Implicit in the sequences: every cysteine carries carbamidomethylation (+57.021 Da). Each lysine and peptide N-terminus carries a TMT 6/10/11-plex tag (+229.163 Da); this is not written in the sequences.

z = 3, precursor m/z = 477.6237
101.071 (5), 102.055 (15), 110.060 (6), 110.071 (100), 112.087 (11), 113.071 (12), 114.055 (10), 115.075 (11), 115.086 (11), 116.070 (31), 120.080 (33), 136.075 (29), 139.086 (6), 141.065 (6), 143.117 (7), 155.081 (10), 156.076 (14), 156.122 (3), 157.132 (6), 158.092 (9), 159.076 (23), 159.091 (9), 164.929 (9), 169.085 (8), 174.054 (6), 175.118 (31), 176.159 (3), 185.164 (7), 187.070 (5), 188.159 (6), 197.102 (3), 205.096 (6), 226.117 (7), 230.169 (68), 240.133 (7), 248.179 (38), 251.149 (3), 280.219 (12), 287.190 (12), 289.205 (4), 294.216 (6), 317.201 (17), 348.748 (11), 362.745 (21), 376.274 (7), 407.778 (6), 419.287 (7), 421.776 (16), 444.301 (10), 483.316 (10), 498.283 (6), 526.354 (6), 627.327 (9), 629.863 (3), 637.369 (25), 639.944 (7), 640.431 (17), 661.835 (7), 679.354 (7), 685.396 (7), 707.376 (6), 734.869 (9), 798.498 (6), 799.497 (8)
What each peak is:
175.12	y1 +R
707.38	y5
294.22	b1(2+) +K
362.75	b2(2+) +H
419.29	b3(2+) +L
483.32	b4(2+) +Q
158.09	y1-NH3
101.07	Imm-Q
110.07	Imm-H
112.09	Imm-R-NH3
136.08	Imm-Y
230.17	whole tag
Call: KHLQQYR (90%)
PTMs: only the fixed ones
Mass error: -4.7 ppm
Intensity explained: 36%
Organism: Mus musculus
Observed mass: 1429.849 Da
Residues whose order the peaks leave open: Q5-Y6

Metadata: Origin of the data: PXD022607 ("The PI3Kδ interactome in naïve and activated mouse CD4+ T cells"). organism=Mus musculus. Recorded for this sample: material: CD4+ T cell blasts; extract: streptavidin affinity purification; mixed: p110δ-AviTag vs control pull-down, unstimulated vs TCR-stimulated. Proteins were proteolysed with trypsin. Fragment spectra were generated by HCD and measured on Q Exactive Plus.